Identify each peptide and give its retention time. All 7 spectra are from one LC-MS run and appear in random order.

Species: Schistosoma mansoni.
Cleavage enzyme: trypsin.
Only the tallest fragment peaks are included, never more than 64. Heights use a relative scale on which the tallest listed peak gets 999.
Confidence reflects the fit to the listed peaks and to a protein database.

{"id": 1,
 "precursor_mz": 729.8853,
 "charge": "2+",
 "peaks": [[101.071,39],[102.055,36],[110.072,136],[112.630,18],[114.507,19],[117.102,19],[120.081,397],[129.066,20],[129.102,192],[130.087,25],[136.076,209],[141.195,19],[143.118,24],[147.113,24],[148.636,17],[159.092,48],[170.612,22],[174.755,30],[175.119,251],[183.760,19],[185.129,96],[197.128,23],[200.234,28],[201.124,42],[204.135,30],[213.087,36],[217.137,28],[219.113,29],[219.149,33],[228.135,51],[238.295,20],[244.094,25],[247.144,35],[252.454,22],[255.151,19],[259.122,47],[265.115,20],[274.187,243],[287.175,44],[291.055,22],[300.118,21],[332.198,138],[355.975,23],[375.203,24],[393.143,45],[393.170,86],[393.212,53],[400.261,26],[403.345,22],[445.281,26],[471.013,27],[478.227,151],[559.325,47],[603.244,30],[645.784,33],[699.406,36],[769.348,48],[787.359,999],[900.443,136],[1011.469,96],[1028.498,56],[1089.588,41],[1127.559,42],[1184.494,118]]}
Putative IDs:
1. LAFVQLPPDTSDR (very strong, 99%)
Labelled peaks:
101.07 immonium Q
120.08 immonium F
175.12 y1
185.13 b2
213.09 int. PD
219.11 int. AF
219.15 int. FV-CO
228.14 int. VQ
247.14 int. FV
332.20 b3
375.20 int. FVQ
478.23 y4
559.33 b5
769.35 y7-H2O
787.36 y7
900.44 y8
1011.47 y9-NH3
1028.50 y9
RT (min): 56.3

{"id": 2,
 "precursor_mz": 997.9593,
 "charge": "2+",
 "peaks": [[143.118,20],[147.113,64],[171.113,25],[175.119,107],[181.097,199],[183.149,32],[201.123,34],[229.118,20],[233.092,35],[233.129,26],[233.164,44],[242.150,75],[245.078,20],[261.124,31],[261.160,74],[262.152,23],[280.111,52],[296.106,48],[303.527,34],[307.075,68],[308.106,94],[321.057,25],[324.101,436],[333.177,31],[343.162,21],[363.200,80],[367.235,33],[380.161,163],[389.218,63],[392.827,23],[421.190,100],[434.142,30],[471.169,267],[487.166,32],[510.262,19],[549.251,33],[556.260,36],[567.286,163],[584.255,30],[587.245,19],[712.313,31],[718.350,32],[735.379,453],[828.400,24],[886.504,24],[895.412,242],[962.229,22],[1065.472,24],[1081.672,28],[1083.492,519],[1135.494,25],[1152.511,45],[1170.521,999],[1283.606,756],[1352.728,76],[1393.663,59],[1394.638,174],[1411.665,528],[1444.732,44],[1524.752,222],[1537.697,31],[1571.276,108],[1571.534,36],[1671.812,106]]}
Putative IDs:
1. YC(cam)FLQLSSTC(cam)PAGFTSR (very strong, 99%)
Labelled peaks:
175.12 y1
201.12 int. LS
233.16 int. FL-CO
242.15 int. LQ
261.16 int. FL
262.15 y2
280.11 int. C(cam)F-CO
296.11 a2
308.11 int. C(cam)F
324.10 b2
363.20 y3
389.22 int. FLQ
421.19 int. C(cam)FL
471.17 b3
510.26 y4
549.25 int. C(cam)FLQ
556.26 a4
567.29 y5
584.26 b4
712.31 b5
718.35 y7-NH3
735.38 y7
895.41 y8
1065.47 y10-H2O
1083.49 y10
1152.51 y11-H2O
1170.52 y11
1283.61 y12
1393.66 y13-H2O
1394.64 y13-NH3
1411.67 y13
1524.75 y14
1671.81 y15
RT (min): 62.3

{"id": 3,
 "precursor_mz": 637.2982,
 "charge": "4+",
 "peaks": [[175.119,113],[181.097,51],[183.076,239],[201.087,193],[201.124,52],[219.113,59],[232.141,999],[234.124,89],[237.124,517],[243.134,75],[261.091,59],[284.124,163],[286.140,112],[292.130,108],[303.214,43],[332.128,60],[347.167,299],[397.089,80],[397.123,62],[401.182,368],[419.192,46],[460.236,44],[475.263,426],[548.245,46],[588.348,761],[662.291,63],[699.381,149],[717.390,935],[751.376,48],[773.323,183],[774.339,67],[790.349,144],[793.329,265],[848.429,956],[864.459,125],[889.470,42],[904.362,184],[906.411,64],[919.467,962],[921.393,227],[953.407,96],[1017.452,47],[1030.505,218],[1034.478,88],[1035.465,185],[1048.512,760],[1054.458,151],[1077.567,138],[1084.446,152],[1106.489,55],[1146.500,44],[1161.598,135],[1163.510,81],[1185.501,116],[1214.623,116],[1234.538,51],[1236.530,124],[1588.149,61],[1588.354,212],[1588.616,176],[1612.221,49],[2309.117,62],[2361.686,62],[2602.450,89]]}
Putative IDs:
1. EATYQNFREDMIEAMELKDGR (very strong, 99%)
Labelled peaks:
175.12 y1
183.08 b2-H2O
201.09 b2
232.14 y2
243.13 int. IE
261.09 int. ME
284.12 b3-H2O
292.13 int. YQ
332.13 int. EAM
347.17 y3
401.18 int. RED
460.24 y8(2+)
475.26 y4
548.25 int. FRED
588.35 y5
699.38 y6-H2O
717.39 y6
848.43 y7
919.47 y8
1030.51 y9-H2O
1048.51 y9
1161.60 y10
1236.53 b10-H2O
RT (min): 60.8

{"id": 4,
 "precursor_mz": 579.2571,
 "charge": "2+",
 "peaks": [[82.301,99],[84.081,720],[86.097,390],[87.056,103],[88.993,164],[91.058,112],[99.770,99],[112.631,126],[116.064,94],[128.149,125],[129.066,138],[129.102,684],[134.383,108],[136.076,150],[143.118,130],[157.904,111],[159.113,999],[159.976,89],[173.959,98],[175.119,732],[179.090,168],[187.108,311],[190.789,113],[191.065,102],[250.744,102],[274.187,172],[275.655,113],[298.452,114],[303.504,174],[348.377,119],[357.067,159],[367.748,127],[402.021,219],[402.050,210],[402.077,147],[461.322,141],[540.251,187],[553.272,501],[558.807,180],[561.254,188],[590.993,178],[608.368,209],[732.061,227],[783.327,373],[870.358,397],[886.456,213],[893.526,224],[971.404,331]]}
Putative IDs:
1. SVTSDDSQYR (very strong, 99%)
Labelled peaks:
136.08 immonium Y
159.11 a2
175.12 y1
187.11 b2
553.27 y4
783.33 y6
870.36 y7
971.40 y8
RT (min): 21.3

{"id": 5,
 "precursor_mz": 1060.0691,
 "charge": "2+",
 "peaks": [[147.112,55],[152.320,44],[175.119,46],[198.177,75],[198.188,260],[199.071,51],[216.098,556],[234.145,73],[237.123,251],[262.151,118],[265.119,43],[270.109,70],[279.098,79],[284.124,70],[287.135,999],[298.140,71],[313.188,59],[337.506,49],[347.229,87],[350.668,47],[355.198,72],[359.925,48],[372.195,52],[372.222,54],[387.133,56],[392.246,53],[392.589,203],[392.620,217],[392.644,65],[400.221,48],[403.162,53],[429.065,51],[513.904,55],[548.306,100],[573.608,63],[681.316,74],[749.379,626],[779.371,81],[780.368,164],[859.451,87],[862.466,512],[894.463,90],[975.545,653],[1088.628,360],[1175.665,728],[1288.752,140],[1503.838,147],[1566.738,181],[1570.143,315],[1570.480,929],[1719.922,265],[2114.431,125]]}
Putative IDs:
1. TNALTDTNLSILLSNNSLSK (very strong, 99%)
Labelled peaks:
147.11 y1
199.07 b2-NH3
216.10 b2
234.15 y2
270.11 b3-NH3
287.14 b3
347.23 y3
372.22 a4
400.22 b4
548.31 y5
749.38 y7
862.47 y8
975.55 y9
1088.63 y10
1175.67 y11
1288.75 y12
1503.84 y14
1719.92 y16
RT (min): 67.6

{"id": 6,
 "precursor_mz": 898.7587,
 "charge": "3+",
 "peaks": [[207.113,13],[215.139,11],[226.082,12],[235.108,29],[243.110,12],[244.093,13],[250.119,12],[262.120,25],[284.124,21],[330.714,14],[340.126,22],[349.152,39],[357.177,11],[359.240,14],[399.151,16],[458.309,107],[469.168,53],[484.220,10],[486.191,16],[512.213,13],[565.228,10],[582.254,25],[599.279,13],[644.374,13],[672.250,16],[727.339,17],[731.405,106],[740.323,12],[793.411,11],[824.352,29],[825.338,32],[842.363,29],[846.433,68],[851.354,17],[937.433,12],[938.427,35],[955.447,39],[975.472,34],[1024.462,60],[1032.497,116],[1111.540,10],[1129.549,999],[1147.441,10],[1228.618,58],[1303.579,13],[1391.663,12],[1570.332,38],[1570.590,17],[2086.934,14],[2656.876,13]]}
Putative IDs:
1. QNNELQDISFNYVPGEDSADVLAR (very strong, 99%)
Labelled peaks:
207.11 int. SF-CO
226.08 b2-NH3
235.11 int. SF
243.11 b2
244.09 int. NE
262.12 int. FN
284.12 int. PGE
340.13 b3-NH3
349.15 int. SFN
357.18 int. NEL
359.24 y3
399.15 int. PGED
458.31 y4
469.17 b4-NH3
486.19 b4
512.21 int. SFNY
582.25 b5-NH3
599.28 b5
644.37 y6
727.34 b6
731.41 y7
824.35 b7-H2O
825.34 b7-NH3
842.36 b7
846.43 y8
937.43 b8-H2O
938.43 b8-NH3
955.45 b8
975.47 y9
1024.46 b9-H2O
1032.50 y10
1111.54 y11-H2O
1129.55 y11
1228.62 y12
RT (min): 67.1

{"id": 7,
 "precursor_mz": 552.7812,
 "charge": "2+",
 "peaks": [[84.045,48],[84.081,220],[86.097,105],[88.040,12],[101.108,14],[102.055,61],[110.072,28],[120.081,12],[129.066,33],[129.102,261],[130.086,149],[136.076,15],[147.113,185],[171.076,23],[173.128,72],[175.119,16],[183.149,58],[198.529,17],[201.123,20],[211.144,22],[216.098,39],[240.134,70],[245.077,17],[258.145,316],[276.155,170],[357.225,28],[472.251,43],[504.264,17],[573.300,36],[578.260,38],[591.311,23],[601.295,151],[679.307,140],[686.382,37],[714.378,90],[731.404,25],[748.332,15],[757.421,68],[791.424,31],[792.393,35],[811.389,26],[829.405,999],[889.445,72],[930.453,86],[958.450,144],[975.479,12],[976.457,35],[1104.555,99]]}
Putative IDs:
1. SLRDELDEK (very strong, 99%)
Labelled peaks:
84.05 immonium E-H2O
84.08 immonium K-NH3
86.10 immonium L/I
88.04 immonium D
101.11 immonium K
102.06 immonium E
129.10 y1-H2O
130.09 y1-NH3
147.11 y1
173.13 a2
201.12 b2
245.08 int. DE
258.15 y2-H2O
276.16 y2
357.23 b3
472.25 b4
504.26 y4
573.30 a5
601.30 b5
686.38 a6
714.38 b6
748.33 y6
811.39 b7-H2O
829.41 b7
930.45 a8
958.45 b8
1104.56 prec
RT (min): 29.6